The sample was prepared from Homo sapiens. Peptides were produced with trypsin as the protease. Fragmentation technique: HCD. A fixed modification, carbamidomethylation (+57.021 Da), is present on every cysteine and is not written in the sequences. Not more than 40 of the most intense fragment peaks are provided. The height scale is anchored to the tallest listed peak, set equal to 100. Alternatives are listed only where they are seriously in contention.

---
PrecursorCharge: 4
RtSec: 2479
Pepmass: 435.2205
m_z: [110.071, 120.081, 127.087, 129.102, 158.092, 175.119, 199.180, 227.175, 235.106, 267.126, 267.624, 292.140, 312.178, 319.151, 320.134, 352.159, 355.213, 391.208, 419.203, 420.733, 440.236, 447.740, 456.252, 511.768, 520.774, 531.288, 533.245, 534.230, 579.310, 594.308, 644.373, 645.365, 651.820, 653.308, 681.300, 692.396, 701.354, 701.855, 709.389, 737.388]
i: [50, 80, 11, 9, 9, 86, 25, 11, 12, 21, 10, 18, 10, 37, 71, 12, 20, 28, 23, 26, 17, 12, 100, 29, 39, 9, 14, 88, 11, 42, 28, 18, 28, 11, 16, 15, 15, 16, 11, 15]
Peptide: QAHVDFEAMLRQHR
ID confidence: very strong
Alternatives: none
Formula: C74H116N26O21S
Error: -0.0 ppm
Explained intensity: 80%
From protein: Splicing factor YJU2 (YJU2, Q9BW85)
Organism: Homo sapiens
Observed mass: 1736.853 Da
Order not fixed by the main ion series: Q1-H3, L10-R11
Ions assigned:
y1	175.12
y2	312.18
y3	440.24
y5(2+)	355.21
y6(2+)	420.73
y7(2+)	456.25
y8(2+)	520.77
y9(2+)	594.31
y10(2+)	651.82
y11(2+)	701.35
y1-NH3	158.09
y4-NH3	579.31
y5-NH3	692.40
y7-NH3(2+)	447.74
y8-H2O(2+)	511.77
b3-H2O	319.15
b3-NH3	320.13
b4-NH3	419.20
b5-H2O	533.25
b5-NH3	534.23
b5-H2O(2+)	267.13
b6-NH3	681.30
HVD internal	352.16
H immonium	110.07
F immonium	120.08
y11(2+) iso1	701.86